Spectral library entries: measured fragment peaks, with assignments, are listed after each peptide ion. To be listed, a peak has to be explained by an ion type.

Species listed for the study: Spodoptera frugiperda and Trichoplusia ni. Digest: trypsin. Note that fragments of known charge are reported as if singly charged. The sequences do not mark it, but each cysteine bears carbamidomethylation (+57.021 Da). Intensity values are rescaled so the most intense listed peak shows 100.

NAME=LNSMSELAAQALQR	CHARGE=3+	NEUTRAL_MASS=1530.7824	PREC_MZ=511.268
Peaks
143.081  5 int. AA
175.119  18 y1
185.129  4 int. LA
200.103  11 int. AQ
211.107  5 b2-NH3
217.082  5 int. SE
228.134  12 b2
271.141  7 int. AAQ
286.151  10 y2-NH3
297.156  4 b3-H2O
303.178  19 y2
312.155  4 int. SEL-H2O
315.166  10 b3
330.167  6 int. SEL
333.123  5 int. NSM
416.262  43 y3
487.299  100 y4
598.332  26 y5-NH3
615.358  91 y5
644.266  10 b6-H2O
645.258  13 b6-NH3
662.282  24 b6
669.369  10 y6-NH3
686.395  92 y6
747.369  4 a7
757.438  45 y7
775.366  18 b7
828.387  5 b8-H2O
870.515  13 y8
1086.594  11 y10
Est. probability: 99%

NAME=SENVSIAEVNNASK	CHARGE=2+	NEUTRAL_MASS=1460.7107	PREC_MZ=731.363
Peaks
129.102  3 y1-H2O
186.124  19 int. NV-CO
189.086  7 a2
214.119  13 int. NV
217.082  27 b2
234.145  4 y2
331.127  41 b3
402.199  12 y4-NH3
430.193  4 b4
499.213  4 b5-H2O
533.270  14 y5
632.338  13 y6
761.380  20 y7
832.417  68 y8
945.495  20 y9
1014.516  5 y10-H2O
1015.498  4 y10-NH3
1032.533  100 y10
1131.605  6 y11
Est. probability: 99%

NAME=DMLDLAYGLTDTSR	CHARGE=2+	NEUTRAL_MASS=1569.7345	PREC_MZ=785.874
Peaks
136.076  2 immonium Y
175.119  5 y1
197.128  2 int. LT-H2O
201.123  4 int. LD-CO
215.139  2 int. LT
219.080  37 a2
229.118  6 int. LD
247.075  33 b2
300.156  14 int. DLA
342.201  6 int. LDL
360.159  12 b3
363.198  13 y3
475.187  18 b4
478.225  5 y4
579.273  12 y5
588.269  4 b5
659.309  3 b6
692.359  10 y6
749.380  81 y7
894.439  2 y8-H2O
912.443  100 y8
983.480  94 y9
1096.563  34 y10
1211.590  49 y11
1324.680  9 y12
Est. probability: 99%

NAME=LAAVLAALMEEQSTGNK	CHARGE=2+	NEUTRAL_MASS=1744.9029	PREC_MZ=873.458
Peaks
129.103  12 y1-H2O
147.113  11 y1
185.129  48 b2
256.166  100 b3
284.196  9 int. AVL
327.241  14 a4
355.235  49 b4
468.318  17 b5
506.259  17 y5
634.319  15 y6
763.366  16 y7
892.406  22 y8
1023.434  64 y9
1136.531  66 y10
1207.562  71 y11
1278.587  75 y12
1391.686  69 y13
Est. probability: 99%

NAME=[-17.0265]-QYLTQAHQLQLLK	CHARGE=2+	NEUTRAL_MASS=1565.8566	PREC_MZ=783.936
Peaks
129.103  22 y1-H2O
130.086  17 y1-NH3
136.076  8 immonium Y
147.113  48 y1
215.139  18 int. LT
260.197  44 y2
373.283  16 y3
471.223  37 b4-H2O
489.239  20 b4
501.345  11 y4
590.352  11 y10++
688.340  12 b6
879.541  48 y7
950.576  61 y8
953.452  40 b8
1066.536  80 b9
1194.606  77 b10
1307.668  37 b11
1566.862  100 p
Est. probability: 99%